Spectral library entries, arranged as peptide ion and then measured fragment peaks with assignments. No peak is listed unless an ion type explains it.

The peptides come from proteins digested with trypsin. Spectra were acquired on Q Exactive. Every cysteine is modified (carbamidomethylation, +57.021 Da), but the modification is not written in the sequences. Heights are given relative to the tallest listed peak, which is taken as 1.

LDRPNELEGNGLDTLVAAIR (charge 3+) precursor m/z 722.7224
```text
> 158.092 | 0.08 (y1-NH3)
> 171.113 | 0.09 (int GL)
> 172.072 | 0.10 (int GN)
> 175.119 | 0.43 (y1)
> 184.108 | 0.04 (b3-H2O++)
> 187.144 | 0.08 (int TL-CO)
> 197.128 | 0.04 (int TL-H2O)
> 201.124 | 0.24 (a2)
> 212.103 | 0.23 (int PN)
> 215.139 | 0.23 (int TL)
> 217.082 | 0.04 (int DT)
> 229.094 | 0.09 (int GNG)
> 242.150 | 0.04 (int VAA)
> 243.134 | 0.20 (int EL)
> 271.177 | 0.05 (y2-NH3)
> 288.203 | 0.10 (y2)
> 314.207 | 0.16 (int TLV)
> 354.166 | 0.04 (int ELE-H2O)
> 357.177 | 0.03 (int NEL)
> 359.241 | 0.15 (y3)
> 372.176 | 0.09 (int ELE)
> 385.219 | 0.05 (b3)
> 430.277 | 0.38 (y4)
> 529.346 | 0.84 (y5)
> 642.430 | 0.30 (y6)
> 725.358 | 0.30 (b6)
> 743.479 | 0.41 (y7)
> 838.444 | 0.24 (b7)
> 840.495 | 0.10 (y8-H2O)
> 858.505 | 1.00 (y8)
> 939.489 | 0.04 (a8)
> 967.487 | 0.24 (b8)
> 971.591 | 0.07 (y9)
> 1024.504 | 0.12 (b9)
> 1028.608 | 0.13 (y10)
> 1138.544 | 0.10 (b10)
> 1195.570 | 0.24 (b11)
```
Estimated confidence: almost certain

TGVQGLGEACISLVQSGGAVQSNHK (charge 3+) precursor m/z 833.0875
```text
> 186.087 | 0.12 (int GGA)
> 228.134 | 0.75 (int GLG)
> 258.109 | 0.13 (int GEA)
> 258.144 | 0.21 (b3)
> 284.171 | 0.22 (y2)
> 285.155 | 0.16 (int GVQ)
> 315.166 | 0.12 (int VQS)
> 386.204 | 0.15 (b4)
> 428.251 | 0.13 (int SLVQ)
> 485.246 | 0.18 (y4)
> 528.315 | 0.16 (a6)
> 539.284 | 0.13 (b6-NH3)
> 556.309 | 0.14 (b6)
> 613.307 | 0.14 (y5)
> 712.373 | 0.12 (y6)
> 783.410 | 0.14 (y7)
> 897.454 | 0.40 (y9)
> 984.487 | 1.00 (y10)
> 1095.520 | 0.23 (y11-NH3)
> 1112.542 | 0.48 (y11)
> 1155.541 | 0.14 (b12-H2O)
> 1211.608 | 0.15 (y12)
> 1324.697 | 0.20 (y13)
> 1411.724 | 0.52 (y14)
```
Estimated confidence: almost certain

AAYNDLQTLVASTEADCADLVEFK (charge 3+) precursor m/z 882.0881
```text
> 185.165 | 0.08 (int LV-CO)
> 187.144 | 0.09 (int TL-CO)
> 203.103 | 0.11 (int TE-CO)
> 213.087 | 0.10 (int TE-H2O)
> 213.160 | 0.06 (int LV)
> 215.139 | 0.21 (int TL)
> 229.118 | 0.10 (int DL)
> 231.098 | 0.22 (int TE)
> 276.065 | 0.07 (int DC)
> 278.114 | 0.17 (int YN)
> 294.181 | 0.91 (y2)
> 306.145 | 0.11 (b3)
> 314.207 | 0.08 (int TLV)
> 342.202 | 0.07 (int LVE)
> 343.161 | 0.10 (int NDL)
> 347.102 | 0.38 (int ADC)
> 393.140 | 0.22 (int YND)
> 405.214 | 0.94 (y3-H2O)
> 417.161 | 0.08 (int TEAD)
> 423.224 | 1.00 (y3)
> 457.228 | 0.06 (int DLVE)
> 462.130 | 0.09 (int DCAD)
> 518.188 | 0.09 (b5-NH3)
> 522.293 | 0.50 (y4)
> 535.215 | 0.22 (b5)
> 631.272 | 0.09 (b6-NH3)
> 635.376 | 0.39 (y5)
> 648.298 | 0.19 (b6)
> 748.366 | 0.06 (a7)
> 750.405 | 0.36 (y6)
> 776.359 | 0.08 (b7)
> 821.441 | 0.34 (y7)
> 859.394 | 0.31 (b8-H2O)
> 877.407 | 0.35 (b8)
> 972.478 | 0.24 (b9-H2O)
> 981.469 | 0.28 (y8)
> 982.474 | 0.31 (y8 isotope)
> 990.489 | 0.32 (b9)
> 1089.559 | 0.08 (b10)
> 1096.500 | 0.54 (y9)
> 1167.535 | 0.58 (y10)
> 1296.578 | 0.33 (y11)
> 1397.627 | 0.17 (y12)
> 1555.694 | 0.09 (y14)
```
Estimated confidence: almost certain

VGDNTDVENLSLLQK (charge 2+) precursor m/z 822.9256
```text
> 129.103 | 0.69 (a2)
> 130.087 | 0.16 (y1-NH3)
> 147.113 | 0.58 (y1)
> 157.097 | 0.37 (b2)
> 201.124 | 0.15 (int LS)
> 202.083 | 0.27 (int DN-CO)
> 216.098 | 0.64 (int NT)
> 229.118 | 0.15 (int VE)
> 230.077 | 0.16 (int DN)
> 242.150 | 0.28 (int LQ)
> 244.093 | 0.12 (int EN)
> 257.161 | 0.45 (y2-H2O)
> 258.145 | 0.95 (y2-NH3)
> 272.124 | 0.33 (b3)
> 275.172 | 0.53 (y2)
> 287.099 | 0.11 (int GDN)
> 313.114 | 0.14 (int DNT-H2O)
> 331.125 | 0.58 (int DNT)
> 358.174 | 0.09 (a4)
> 386.167 | 0.26 (b4)
> 388.256 | 0.93 (y3)
> 501.340 | 0.28 (y4)
> 585.215 | 0.09 (b6-NH3)
> 588.372 | 0.69 (y5)
> 701.458 | 0.14 (y6)
> 815.500 | 0.66 (y7)
> 926.532 | 0.10 (y8-H2O)
> 944.542 | 1.00 (y8)
> 1043.609 | 0.96 (y9)
> 1259.681 | 0.39 (y11)
```
Estimated confidence: almost certain

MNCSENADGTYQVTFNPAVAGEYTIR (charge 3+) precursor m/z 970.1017
```text
> 200.139 | 0.02 (int QV-CO)
> 201.123 | 0.05 (int VT)
> 212.103 | 0.08 (int NP)
> 221.129 | 0.08 (int TF-CO)
> 228.135 | 0.02 (int QV)
> 229.064 | 0.02 (b2-NH3)
> 246.091 | 0.12 (b2)
> 249.123 | 0.11 (int TF)
> 262.119 | 0.08 (int FN)
> 268.165 | 0.12 (int PAV)
> 275.081 | 0.06 (int NC)
> 283.140 | 0.05 (int NPA)
> 288.203 | 0.02 (y2)
> 292.129 | 0.20 (int YQ)
> 339.202 | 0.02 (int PAVA)
> 363.166 | 0.07 (int TFN)
> 389.250 | 0.06 (y3)
> 391.197 | 0.04 (int YQV)
> 406.121 | 0.14 (b3)
> 491.155 | 0.04 (int NCSE)
> 552.314 | 0.16 (y4)
> 604.184 | 0.04 (b5-H2O)
> 622.196 | 0.08 (b5)
> 681.356 | 0.04 (y5)
> 736.237 | 0.02 (b6)
> 738.378 | 0.44 (y6)
> 790.247 | 0.06 (b7-NH3)
> 807.275 | 0.07 (b7)
> 809.416 | 0.56 (y7)
> 908.484 | 0.30 (y8)
> 922.302 | 0.06 (b8)
> 979.521 | 0.15 (y9)
> 1058.559 | 0.02 (y10-H2O)
> 1062.362 | 0.07 (b10-H2O)
> 1063.348 | 0.05 (b10-NH3)
> 1076.573 | 1.00 (y10)
> 1080.370 | 0.06 (b10)
> 1172.601 | 0.02 (y11-H2O)
> 1190.616 | 0.31 (y11)
> 1243.433 | 0.02 (b11)
> 1337.683 | 0.14 (y12)
> 1354.477 | 0.02 (b12-NH3)
> 1371.489 | 0.02 (b12)
> 1438.732 | 0.17 (y13)
> 1537.798 | 0.06 (y14)
```
Estimated confidence: almost certain

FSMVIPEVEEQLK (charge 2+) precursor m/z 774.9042
```text
> 120.081 | 0.36 (immonium F)
> 129.103 | 0.27 (y1-H2O)
> 130.086 | 0.07 (y1-NH3)
> 147.113 | 0.17 (y1)
> 185.165 | 0.09 (int VI-CO)
> 201.124 | 0.11 (int EV-CO)
> 203.121 | 0.23 (int MV-CO)
> 207.113 | 0.09 (a2)
> 213.160 | 0.03 (int VI)
> 219.080 | 0.08 (int SM)
> 227.103 | 0.09 (int PE)
> 229.119 | 0.03 (int EV)
> 231.116 | 0.13 (int MV)
> 235.108 | 0.13 (b2)
> 240.098 | 0.03 (int EQ-H2O)
> 242.150 | 0.09 (int QL)
> 258.108 | 0.09 (int EQ)
> 318.148 | 0.19 (int SMV)
> 326.171 | 0.08 (int PEV)
> 348.138 | 0.54 (b3-H2O)
> 366.148 | 0.35 (b3)
> 371.229 | 0.04 (y3-NH3)
> 387.152 | 0.05 (int EEQ)
> 388.255 | 0.06 (y3)
> 431.232 | 0.08 (int SMVI)
> 437.221 | 0.25 (a4)
> 447.206 | 0.03 (b4-H2O)
> 455.213 | 0.08 (int PEVE)
> 465.217 | 0.23 (b4)
> 517.299 | 0.10 (y4)
> 584.257 | 0.09 (int PEVEE)
> 646.341 | 0.06 (y5)
> 712.315 | 0.11 (int PEVEEQ)
> 745.408 | 0.11 (y6)
> 971.506 | 1.00 (y8)
> 1084.591 | 0.20 (y9)
> 1183.658 | 0.03 (y10)
```
Estimated confidence: almost certain